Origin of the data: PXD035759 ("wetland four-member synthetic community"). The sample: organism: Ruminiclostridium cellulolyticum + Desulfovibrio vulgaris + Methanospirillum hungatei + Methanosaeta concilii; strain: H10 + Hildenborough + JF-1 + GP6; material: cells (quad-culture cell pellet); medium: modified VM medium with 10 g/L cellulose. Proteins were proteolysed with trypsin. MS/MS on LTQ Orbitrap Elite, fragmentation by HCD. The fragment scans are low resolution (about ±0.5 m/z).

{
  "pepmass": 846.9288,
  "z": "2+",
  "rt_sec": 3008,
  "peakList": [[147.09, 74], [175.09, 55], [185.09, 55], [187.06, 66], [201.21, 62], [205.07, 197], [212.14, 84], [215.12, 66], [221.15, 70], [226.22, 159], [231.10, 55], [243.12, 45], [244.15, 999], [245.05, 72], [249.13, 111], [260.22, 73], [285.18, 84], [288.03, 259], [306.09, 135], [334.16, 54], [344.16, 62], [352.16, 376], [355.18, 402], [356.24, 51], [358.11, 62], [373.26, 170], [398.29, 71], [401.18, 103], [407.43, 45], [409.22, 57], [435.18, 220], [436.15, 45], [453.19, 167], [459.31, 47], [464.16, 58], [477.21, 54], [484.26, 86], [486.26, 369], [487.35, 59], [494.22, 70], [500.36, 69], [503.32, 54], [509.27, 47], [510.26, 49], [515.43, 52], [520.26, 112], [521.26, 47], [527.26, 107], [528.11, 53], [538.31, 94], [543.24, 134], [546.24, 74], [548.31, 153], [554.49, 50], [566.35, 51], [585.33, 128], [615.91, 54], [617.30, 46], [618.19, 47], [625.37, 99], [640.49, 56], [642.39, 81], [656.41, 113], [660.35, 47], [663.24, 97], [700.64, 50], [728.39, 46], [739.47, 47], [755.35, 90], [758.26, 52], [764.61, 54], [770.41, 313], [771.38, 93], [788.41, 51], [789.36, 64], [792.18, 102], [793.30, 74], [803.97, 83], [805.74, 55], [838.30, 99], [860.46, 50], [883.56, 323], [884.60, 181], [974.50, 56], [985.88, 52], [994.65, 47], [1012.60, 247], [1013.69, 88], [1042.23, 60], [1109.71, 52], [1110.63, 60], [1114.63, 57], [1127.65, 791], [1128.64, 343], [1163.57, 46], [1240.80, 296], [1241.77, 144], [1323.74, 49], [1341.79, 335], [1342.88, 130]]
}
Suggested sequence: FGM(+15.99)TLDELNAVLEPK
Estimated confidence: 0.99
Modified residues: oxidation on M3; Formula: C75H121N17O25S; Calculated mass: 1691.8440 Da; Explained intensity: 62%; Backbone bonds with an ion: 13 of 14; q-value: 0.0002; Source protein: Adenylosuccinate lyase (Ccel_0723, B8I7U5); Residues: 425-439; Protein's organism: Ruminiclostridium cellulolyticum; Neutral mass: 1691.843 Da; Order taken from the database: F1-G2
Peak identities: {"y1+": 147.09, "y2+": 244.15, "y3+": 373.26, "y4+": 486.26, "y5+": 585.33, "y6+": 656.41, "y7+": 770.41, "y8+": 883.56, "y9+": 1012.60, "y10+": 1127.65, "y11+": 1240.80, "y12+": 1341.79, "b2+": 205.07, "b3+": 352.16, "b4+": 453.19, "b5+": 566.35, "y2-H2O+": 226.22, "y3-H2O+": 355.18, "y9-H2O+": 994.65, "y10-NH3+": 1110.63, "y12-H2O+": 1323.74, "b2-H2O+": 187.06, "b3-H2O+": 334.16, "b4-H2O+": 435.18, "b5-H2O+": 548.31, "b6-H2O+": 663.24, "a5+": 538.31, "y4+ 13C": 487.35, "y7+ 13C": 771.38, "y8+ 13C": 884.60, "y9+ 13C": 1013.69, "y10+ 13C": 1128.64, "y11+ 13C": 1241.77, "y12+ 13C": 1342.88}